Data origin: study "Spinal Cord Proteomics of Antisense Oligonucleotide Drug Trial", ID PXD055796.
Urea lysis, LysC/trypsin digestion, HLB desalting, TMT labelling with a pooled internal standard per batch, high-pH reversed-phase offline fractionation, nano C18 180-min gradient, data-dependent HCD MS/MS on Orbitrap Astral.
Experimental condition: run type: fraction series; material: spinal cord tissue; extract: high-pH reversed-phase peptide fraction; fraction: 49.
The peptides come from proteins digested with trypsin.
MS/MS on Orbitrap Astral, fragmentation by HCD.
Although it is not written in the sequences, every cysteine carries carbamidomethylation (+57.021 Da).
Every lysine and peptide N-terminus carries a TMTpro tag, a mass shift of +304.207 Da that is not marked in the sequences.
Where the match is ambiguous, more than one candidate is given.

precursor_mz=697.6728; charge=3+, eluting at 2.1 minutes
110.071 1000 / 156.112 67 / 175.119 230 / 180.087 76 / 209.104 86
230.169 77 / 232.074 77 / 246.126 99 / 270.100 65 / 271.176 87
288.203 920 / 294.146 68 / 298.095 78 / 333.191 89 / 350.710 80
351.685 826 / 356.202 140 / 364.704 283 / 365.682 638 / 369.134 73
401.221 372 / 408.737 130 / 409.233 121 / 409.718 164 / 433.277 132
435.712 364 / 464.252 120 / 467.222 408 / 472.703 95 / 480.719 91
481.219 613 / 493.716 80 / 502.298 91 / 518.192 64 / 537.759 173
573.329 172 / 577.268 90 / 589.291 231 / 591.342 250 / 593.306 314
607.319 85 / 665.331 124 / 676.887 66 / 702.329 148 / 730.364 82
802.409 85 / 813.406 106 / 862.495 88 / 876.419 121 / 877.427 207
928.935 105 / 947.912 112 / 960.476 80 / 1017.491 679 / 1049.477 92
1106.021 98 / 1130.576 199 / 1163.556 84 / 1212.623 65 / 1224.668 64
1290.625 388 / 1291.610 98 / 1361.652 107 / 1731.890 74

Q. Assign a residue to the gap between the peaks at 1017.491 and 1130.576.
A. With a residue mass of 113.084, leucine or isoleucine (L/I) matches the gap of 113.085.

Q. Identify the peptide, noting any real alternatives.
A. QCHACIGGTNVGEDIR (high)

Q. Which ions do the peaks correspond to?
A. 175.119 y1 | 288.203 y2 | 589.291 y5 | 802.409 y7 | 960.476 y9 | 1017.491 y10 | 1130.576 y11 | 1290.625 y12 | 1361.652 y13 | 433.277 b1 | 593.306 b2 | 730.364 b3 | 365.682 b3^2+ | 481.219 b5^2+ | 537.759 b6^2+ | 702.329 b10^2+ | 271.176 y2-17 | 472.703 b5-17^2+ | 209.104 int(HA) | 232.074 int(AC) | 270.100 int(CH-28) | 298.095 int(CH) | 369.134 int(CHA) | 110.071 Imm-H